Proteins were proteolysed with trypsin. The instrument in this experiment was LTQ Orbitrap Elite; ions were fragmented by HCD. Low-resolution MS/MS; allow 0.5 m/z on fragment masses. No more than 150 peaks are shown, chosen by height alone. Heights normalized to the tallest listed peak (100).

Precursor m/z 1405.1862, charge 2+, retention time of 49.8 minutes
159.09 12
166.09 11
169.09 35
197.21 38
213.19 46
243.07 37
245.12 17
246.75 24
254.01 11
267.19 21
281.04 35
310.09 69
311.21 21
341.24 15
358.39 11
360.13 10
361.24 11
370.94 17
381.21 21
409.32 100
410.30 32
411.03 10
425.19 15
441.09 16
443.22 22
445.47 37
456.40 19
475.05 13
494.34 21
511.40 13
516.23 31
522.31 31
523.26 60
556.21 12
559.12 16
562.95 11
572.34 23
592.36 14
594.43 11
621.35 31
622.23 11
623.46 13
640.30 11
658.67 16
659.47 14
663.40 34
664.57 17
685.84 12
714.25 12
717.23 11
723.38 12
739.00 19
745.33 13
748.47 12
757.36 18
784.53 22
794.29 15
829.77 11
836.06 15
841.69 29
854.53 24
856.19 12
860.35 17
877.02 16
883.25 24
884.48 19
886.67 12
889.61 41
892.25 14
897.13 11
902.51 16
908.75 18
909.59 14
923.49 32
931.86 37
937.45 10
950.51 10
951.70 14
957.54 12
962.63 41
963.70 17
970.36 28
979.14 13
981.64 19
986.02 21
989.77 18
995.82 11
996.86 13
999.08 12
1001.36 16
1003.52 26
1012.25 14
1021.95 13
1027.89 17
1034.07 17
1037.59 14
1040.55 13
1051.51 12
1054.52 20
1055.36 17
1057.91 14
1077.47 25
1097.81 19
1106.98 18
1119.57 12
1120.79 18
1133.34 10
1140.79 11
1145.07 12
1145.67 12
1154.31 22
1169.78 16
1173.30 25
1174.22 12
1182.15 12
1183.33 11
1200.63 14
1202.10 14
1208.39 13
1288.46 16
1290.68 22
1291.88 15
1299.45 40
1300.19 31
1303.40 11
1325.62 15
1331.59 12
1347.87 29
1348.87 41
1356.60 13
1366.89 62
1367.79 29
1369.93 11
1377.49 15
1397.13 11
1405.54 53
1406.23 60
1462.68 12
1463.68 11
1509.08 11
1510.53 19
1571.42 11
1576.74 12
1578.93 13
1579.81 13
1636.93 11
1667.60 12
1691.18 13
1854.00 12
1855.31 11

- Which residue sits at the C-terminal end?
  The residue is lysine (K).

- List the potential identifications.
    PDPVIVYGDYNNDGNVDALDFAGLKK (99%)

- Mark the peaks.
  - b2, 213.19
- b3, 310.09
- a4, 381.21
- b4, 409.32
- b4 13C, 410.30
- y4, 445.47
- a5, 494.34
- y5, 516.23
- b5, 522.31
- b6, 621.35
- b6 13C, 622.23
- y6, 663.40
- y6 13C, 664.57
- b7, 784.53
- y9, 962.63
- y9 13C, 963.70
- y10, 1077.47
- b10, 1119.57
- y12, 1290.68
- y24^2, 1299.45
- b13 or y14, 1462.68
- y15, 1576.74
- y17, 1854.00